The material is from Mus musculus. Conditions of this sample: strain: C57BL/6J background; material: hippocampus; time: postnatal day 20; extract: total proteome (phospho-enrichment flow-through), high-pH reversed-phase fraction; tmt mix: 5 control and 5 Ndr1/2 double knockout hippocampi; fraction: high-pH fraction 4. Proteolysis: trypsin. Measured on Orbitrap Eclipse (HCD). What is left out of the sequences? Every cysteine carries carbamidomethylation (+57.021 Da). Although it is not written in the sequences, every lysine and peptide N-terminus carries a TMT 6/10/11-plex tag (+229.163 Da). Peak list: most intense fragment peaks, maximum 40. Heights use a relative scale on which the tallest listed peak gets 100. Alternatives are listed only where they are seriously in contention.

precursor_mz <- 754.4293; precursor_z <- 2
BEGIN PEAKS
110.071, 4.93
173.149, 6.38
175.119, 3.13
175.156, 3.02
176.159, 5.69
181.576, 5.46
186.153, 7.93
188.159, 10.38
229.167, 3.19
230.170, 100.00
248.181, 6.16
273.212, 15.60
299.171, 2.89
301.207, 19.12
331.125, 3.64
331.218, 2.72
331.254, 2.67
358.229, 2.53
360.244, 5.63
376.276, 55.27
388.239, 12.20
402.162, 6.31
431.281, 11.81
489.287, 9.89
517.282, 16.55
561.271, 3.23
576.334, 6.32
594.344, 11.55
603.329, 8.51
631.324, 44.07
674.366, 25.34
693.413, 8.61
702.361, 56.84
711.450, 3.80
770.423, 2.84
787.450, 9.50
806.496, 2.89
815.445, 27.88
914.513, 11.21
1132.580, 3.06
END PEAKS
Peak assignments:
230.170: intact tag
702.361: b5
376.276: y1
631.324: b4
815.445: b6
674.366: a5
301.207: b1
517.282: b3
273.212: a1
388.239: b2
594.344: y2
914.513: b7
489.287: a3
787.450: a6
693.413: y3
603.329: a4
576.334: y2-H2O
402.162: int(SENA)
360.244: a2
331.125: int(SEN)
1132.580: b8
299.171: int(NAI)
806.496: y4
Proposed peptide: ASENAIVW[+31.9898]K
Match confidence: strong
PTMs: dioxidation on W8
Formula: C62[13C]8H112N14[15N]2O20
Intensity explained: 84%
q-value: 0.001
Protein match: AP-2 complex subunit mu (Ap2m1, P84091)
Organism: Mus musculus
Neutral mass: 1506.844 Da
Order not shown by the fragments: none